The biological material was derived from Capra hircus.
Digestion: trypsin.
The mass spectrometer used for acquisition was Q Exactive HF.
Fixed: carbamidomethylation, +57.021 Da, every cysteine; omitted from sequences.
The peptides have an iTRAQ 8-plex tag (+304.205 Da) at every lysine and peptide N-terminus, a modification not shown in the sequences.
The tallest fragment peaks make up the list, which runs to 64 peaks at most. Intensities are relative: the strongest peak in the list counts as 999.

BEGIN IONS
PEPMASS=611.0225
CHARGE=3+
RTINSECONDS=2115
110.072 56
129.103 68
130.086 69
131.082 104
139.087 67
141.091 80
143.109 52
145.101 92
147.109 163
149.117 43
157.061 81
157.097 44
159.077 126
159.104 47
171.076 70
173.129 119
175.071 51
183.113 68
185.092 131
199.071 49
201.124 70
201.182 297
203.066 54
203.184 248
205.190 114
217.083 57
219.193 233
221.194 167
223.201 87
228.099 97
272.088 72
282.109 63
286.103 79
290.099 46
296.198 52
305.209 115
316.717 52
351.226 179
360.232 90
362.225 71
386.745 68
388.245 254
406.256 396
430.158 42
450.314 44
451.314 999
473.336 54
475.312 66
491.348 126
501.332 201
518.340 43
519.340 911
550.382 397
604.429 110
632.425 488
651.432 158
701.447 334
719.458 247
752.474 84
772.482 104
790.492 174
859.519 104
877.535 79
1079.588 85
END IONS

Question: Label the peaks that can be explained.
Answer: y1 +K = 451.31; y2 +V = 550.38; y3 +T = 651.43; y4 +T = 752.47; b1 +T = 406.26; b2 +L = 519.34; b3 +I = 632.43; b4 +S = 719.46; b5 +A = 790.49; b6 +S = 877.54; b8 +SD = 1079.59; b2-H2O = 501.33; b4-H2O = 701.45; b5-H2O = 772.48; b6-H2O = 859.52; a2 = 491.35; a3 = 604.43; internal-SA-CO = 131.08; internal-SS-H2O = 157.06; internal-SA = 159.08; internal-IS-CO = 173.13; internal-SS = 175.07; internal-IS-H2O = 183.11; internal-DT-H2O = 199.07; internal-IS = 201.12; internal-SD = 203.07; internal-DT = 217.08; internal-SSD-H2O = 272.09; internal-SSD = 290.10; intact tag = 305.21

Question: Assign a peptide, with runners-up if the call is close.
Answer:
- TLISASSDTTVK (0.99)